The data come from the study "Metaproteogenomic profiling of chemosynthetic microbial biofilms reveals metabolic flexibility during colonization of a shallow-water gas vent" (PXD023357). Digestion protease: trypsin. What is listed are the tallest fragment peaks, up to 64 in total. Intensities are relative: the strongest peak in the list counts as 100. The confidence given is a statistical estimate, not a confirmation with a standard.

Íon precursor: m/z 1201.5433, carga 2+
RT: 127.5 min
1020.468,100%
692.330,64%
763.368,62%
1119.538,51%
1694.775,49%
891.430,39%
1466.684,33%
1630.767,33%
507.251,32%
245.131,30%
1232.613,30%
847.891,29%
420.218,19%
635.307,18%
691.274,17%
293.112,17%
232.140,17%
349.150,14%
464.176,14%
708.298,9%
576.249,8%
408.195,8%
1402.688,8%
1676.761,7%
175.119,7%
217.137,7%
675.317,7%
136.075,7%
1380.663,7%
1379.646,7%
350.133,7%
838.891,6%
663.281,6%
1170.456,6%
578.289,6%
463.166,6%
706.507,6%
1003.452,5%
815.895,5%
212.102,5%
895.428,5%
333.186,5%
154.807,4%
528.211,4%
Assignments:
imm. Y 136.075
y1 175.119
internal-NP 212.102
a2 217.137
y2 232.140
b2 245.131
internal-YE 293.112
y3 333.186
internal-YEG 350.133
b3 408.195
y4 420.218
internal-PMSM(ox) 463.166
internal-YEGN 464.176
y5 507.251
b5-H2O 576.249
y6 578.289
y7 635.307
internal-PMSM(ox)IV 675.317
b6-NH3 691.274
y8 692.330
b6 708.298
y9 763.368
y17-CH4SO++ 815.895
y17-H2O++ 838.891
y17++ 847.891
y10 891.430
y11 1020.468
y12 1119.538
b10 1170.456
y13 1232.613
y14 1379.646
y15-CH4SO 1402.688
y15 1466.684
y17-H2O 1676.761
y17 1694.775
Suggested sequence: LMYEGNPMSM(ox)IVEQAGGASSTGR (0.99)
Modifications: oxidation on M10; Calculated mass: 2401.0712 Da; Precursor error: +0.3 ppm; Share of listed intensity explained: 90%; Backbone bonds with an ion: 18 of 22; Measured neutral mass: 2401.072 Da